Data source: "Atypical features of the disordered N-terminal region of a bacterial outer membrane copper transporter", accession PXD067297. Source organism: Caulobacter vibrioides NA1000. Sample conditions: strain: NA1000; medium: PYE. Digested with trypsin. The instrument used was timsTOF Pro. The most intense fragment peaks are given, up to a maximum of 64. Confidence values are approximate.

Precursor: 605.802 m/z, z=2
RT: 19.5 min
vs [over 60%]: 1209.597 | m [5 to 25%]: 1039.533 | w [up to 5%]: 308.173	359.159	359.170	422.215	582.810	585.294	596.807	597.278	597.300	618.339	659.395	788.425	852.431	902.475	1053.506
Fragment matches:
618.339 → y6
852.431 → y8
359.170 → b3
596.807 → prec-H2O^2
597.278 → prec-NH3^2
Suggested sequence: RSDYAPGAAFR (60%)
Observed mass: 1209.589 Da
Probable second peptide in the scan: GLHNEGSNLLR/2 at m/z 605.32, with b3 308.173, b4 422.215, y7 788.425, y8 902.475, y9 1039.533